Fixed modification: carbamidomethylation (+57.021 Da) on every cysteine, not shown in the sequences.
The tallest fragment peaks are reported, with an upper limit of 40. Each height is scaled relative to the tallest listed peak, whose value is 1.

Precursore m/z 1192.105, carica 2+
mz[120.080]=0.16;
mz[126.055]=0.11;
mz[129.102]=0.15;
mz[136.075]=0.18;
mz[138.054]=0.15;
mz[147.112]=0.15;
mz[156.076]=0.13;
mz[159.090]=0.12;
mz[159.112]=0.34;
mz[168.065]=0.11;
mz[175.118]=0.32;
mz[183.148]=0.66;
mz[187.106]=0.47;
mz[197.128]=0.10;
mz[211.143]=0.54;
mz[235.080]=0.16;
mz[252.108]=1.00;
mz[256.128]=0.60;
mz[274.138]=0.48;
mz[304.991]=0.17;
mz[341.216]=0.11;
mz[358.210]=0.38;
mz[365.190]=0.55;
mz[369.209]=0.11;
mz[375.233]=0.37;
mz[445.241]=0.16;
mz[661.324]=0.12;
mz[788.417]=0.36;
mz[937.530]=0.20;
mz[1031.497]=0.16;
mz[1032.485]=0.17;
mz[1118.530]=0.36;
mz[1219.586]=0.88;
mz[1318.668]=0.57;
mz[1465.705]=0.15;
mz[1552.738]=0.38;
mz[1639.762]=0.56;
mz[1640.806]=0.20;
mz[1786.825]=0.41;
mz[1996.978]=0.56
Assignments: imm(F) 120.080, a2 159.112, y1 175.118, int. LP-CO 183.148, b2 187.106, int. LP 211.143, b3-H2O 256.128, b3 274.138, y3-NH3 358.210, b4-H2O 369.209, y3 375.233, int. PIFS 445.241, y7 788.417, y9 1031.497, y10 1118.530, y11 1219.586, y12 1318.668, y13 1465.705, y14 1552.738, y15 1639.762, y16 1786.825, y18 1996.978
Peptide candidates:
1. SVSLPIFSSFVTSQDENAVSLR	99%
Chemical formula: C105H167N27O36
Monoisotopic mass: 2382.2067 Da
Bond coverage: 14 of 21
Protein: Ribosomal L1 domain-containing protein 1 (Rsl1d1, Q8BVY0)
Organism: Mus musculus

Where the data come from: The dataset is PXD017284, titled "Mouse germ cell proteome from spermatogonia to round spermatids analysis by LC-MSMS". This sample is of Mus musculus origin. Experimental condition: material: male germ cells; fraction: fraction 5. The proteins underwent trypsin digestion. Fragmentation was carried out by HCD, with Q Exactive HF as the instrument.